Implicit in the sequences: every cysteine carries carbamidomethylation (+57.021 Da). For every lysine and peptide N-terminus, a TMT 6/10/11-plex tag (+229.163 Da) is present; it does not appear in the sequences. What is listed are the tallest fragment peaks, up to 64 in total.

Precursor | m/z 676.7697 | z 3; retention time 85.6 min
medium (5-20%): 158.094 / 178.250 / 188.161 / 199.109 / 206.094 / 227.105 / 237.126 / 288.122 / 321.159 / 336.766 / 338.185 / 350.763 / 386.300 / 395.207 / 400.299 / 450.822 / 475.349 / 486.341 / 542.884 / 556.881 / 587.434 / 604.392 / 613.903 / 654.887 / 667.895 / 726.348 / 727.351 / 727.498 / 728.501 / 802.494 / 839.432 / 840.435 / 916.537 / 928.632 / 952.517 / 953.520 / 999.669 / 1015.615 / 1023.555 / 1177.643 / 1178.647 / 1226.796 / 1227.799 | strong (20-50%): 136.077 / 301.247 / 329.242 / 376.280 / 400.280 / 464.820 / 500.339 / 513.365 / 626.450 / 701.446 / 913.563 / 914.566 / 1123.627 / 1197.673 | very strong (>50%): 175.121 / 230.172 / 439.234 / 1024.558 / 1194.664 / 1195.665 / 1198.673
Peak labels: y(1) (376.280) | y(2) (475.349) | y(3) (604.392) | y(4) (701.446) | y(5) (802.494) | y(6) (916.537) | b(1) (587.434) | b(2) 2+ (350.763) | b(3) 2+ (400.299) | b(4) (928.632) | b(4) 2+ (464.820) | b(5) (999.669) | b(5) 2+ (500.339) | b(6) 2+ (556.881) | b(7) (1226.796) | b(7) 2+ (613.903) | whole tag (230.172) | b(7) 13C (1227.799)
Possible peptides: {"KLVEALNTPEVK": 0.99}
PTMs: only the fixed ones | Elemental formula: C84[13C]12H165N18[15N]3O25 | Calculated monoisotopic mass: 2027.2599 Da | Precursor error: +13.5 ppm | Intensity explained: 26% | Cleavages seen: 11 of 11 | Species: Desulfitobacterium hafniense | Measured neutral mass: 2027.287 Da | Stretches of unproven order: none

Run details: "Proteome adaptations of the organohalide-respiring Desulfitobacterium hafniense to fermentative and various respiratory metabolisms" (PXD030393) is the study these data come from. Sample origin: Desulfitobacterium hafniense DCB-2. Sample details: strain: DCB-2; material: cells; extract: OFF-Gel peptide fraction; fraction: 06. The proteins had been digested by trypsin. Which instrument and fragmentation? Orbitrap Fusion Lumos and HCD.